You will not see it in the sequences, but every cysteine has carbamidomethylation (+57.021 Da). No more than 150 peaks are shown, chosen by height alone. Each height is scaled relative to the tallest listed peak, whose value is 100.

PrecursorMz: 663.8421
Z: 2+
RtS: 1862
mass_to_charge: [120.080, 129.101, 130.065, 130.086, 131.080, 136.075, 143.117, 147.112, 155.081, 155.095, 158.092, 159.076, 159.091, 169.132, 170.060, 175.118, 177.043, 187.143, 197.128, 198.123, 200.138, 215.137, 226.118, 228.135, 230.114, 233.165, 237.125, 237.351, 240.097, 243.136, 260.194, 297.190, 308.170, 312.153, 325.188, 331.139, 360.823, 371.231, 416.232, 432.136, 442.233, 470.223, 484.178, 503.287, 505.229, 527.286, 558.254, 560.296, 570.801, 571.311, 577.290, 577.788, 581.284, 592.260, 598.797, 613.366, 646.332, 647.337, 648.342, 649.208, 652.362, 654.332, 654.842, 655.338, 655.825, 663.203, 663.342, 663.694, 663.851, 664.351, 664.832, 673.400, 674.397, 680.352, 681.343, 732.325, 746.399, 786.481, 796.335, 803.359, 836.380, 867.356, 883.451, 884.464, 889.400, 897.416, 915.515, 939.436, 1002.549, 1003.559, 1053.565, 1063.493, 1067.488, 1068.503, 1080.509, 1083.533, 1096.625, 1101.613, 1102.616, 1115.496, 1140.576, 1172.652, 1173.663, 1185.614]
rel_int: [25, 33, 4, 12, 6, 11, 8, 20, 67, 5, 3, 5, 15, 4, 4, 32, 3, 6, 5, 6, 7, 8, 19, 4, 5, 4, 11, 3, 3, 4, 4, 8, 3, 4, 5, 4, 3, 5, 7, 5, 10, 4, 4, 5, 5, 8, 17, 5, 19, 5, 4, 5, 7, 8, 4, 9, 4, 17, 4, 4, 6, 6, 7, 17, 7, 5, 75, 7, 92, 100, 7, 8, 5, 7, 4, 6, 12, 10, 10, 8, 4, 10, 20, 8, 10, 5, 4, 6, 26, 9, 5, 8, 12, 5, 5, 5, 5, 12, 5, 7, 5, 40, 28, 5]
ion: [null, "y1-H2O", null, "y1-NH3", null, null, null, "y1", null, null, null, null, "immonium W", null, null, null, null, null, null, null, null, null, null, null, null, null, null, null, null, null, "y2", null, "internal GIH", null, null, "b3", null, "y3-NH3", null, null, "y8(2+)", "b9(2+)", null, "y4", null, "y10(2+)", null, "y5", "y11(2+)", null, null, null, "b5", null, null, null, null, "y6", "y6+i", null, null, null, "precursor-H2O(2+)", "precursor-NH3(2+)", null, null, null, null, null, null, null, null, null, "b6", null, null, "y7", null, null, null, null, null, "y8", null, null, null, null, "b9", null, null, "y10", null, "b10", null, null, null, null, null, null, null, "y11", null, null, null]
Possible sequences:
* WSGIHVSGDQLK, probability 99%
Mods: none
Explained intensity: 22%
Source protein: Protein phosphatase fem-2 (fem-2, P49594)
Protein positions: 158-169
Measured neutral mass: 1325.670 Da
Order taken from the database: none

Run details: Sample source (organism): Caenorhabditis elegans. Enzymatic digestion was performed using trypsin. Fragmentation was carried out by HCD, with Orbitrap Exploris 480 as the instrument.